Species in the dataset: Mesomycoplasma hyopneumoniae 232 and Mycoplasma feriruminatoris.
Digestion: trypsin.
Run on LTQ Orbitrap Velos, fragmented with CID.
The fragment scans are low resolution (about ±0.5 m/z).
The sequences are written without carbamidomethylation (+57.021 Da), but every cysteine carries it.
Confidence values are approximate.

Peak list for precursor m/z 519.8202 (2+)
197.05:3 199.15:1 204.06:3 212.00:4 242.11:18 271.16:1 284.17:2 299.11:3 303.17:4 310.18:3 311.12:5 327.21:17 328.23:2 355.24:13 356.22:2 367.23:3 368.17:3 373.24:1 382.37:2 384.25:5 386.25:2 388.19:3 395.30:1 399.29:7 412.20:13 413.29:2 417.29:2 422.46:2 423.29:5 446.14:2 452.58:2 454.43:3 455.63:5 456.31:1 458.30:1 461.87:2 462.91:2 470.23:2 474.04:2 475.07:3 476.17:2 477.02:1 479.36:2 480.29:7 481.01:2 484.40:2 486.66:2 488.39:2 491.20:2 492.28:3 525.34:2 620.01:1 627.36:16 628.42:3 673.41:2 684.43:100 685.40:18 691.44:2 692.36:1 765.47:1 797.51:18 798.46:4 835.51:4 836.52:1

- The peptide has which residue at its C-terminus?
  Lysine (K).

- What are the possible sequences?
  1. AGLIGLPNVGK | 0.99

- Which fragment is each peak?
  204.06 (y2+); 242.11 (b3+); 303.17 (y3+); 327.21 (a4+); 355.24 (b4+); 356.22 (b4+ M+1); 384.25 (a5+); 412.20 (b5+); 413.29 (b5+ M+1); 627.36 (y6+); 628.42 (y6+ M+1); 684.43 (y7+); 685.40 (y7+ M+1); 797.51 (y8+); 798.46 (y8+ M+1); 835.51 (b9+); 836.52 (b9+ M+1)

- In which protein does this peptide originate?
  Ribosome-binding ATPase YchF (gtp1, Q600Z9, Mesomycoplasma hyopneumoniae), residues 5 to 15.

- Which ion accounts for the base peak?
  m/z 684.43, ion y7+, the last 7 residues (GLPNVGK), charge 1+.

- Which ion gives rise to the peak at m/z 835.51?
  The ion at m/z 835.51 is b9+, corresponding to the first 9 residues (AGLIGLPNV), charge 1+.

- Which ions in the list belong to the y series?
  y2, y3, y6, y7 and y8.